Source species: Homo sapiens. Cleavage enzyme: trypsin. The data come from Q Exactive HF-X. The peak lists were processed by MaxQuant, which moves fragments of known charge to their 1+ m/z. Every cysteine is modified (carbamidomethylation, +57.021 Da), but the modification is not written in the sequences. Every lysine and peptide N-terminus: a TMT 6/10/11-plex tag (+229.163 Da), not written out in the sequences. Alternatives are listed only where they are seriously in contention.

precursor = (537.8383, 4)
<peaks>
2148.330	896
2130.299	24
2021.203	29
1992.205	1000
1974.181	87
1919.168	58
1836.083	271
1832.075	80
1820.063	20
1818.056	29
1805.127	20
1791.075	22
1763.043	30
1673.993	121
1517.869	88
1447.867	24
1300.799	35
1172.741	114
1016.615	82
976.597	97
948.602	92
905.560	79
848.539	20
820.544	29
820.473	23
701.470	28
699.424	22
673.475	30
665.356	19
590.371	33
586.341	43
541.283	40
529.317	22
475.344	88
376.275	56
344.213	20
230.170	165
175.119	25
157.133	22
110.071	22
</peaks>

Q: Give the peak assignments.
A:
376.28,y1 +K
475.34,y2 +V
590.37,y3 +D
1172.74,y6 +PQK
1300.80,y8 +GA
1447.87,y9 +F
1805.13,y10 +K
344.21,b1 +N
701.47,b2 +K
848.54,b3 +F
905.56,b4 +G
976.60,b5 +A
1673.99,b9
673.48,a2
820.54,a3
948.60,a5
2148.33,p
230.17,cleaved tag

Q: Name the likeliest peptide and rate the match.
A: NKFGAPQKDVK
Estimated probability: 0.99